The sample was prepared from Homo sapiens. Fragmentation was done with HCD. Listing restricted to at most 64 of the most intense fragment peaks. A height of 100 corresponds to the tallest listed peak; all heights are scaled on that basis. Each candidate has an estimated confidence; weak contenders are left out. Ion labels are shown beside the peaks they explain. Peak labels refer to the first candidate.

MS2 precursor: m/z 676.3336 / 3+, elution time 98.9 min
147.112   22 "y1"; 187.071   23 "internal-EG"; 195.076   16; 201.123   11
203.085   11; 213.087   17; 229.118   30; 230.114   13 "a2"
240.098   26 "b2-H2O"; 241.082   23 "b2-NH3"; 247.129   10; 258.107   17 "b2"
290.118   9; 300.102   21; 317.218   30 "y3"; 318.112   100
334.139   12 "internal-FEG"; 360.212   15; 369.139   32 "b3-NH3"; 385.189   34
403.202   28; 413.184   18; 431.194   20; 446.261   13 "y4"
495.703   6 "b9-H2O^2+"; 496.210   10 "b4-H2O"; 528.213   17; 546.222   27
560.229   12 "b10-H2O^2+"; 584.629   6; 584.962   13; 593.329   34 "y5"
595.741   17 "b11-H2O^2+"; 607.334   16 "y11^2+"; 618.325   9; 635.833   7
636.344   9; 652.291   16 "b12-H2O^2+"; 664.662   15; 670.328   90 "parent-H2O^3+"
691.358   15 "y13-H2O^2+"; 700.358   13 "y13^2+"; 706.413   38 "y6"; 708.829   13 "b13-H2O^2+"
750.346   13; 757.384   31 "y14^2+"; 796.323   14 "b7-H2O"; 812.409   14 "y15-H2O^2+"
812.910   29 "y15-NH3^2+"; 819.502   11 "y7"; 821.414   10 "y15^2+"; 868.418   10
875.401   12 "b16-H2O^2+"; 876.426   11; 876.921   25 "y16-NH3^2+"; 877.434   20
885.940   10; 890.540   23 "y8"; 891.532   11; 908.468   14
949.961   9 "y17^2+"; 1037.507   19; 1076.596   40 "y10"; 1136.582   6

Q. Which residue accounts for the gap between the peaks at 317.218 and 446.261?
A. The gap equals 129.043 and corresponds to glutamate (E), which has a residue mass of 129.043.

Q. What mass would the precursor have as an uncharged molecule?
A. 2025.979 Da; that is (m/z − 1.00728) times 3.

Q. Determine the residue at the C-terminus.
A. Lysine, symbol K.

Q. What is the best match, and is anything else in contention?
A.
1. QEQQNEGHGEALLFEGIK (prob. 0.99)

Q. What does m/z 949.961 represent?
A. For m/z 949.961, the assignment is y17^2+: the last 17 residues (EQQNEGHGEALLFEGIK), charge 2+.

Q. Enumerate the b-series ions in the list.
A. b2.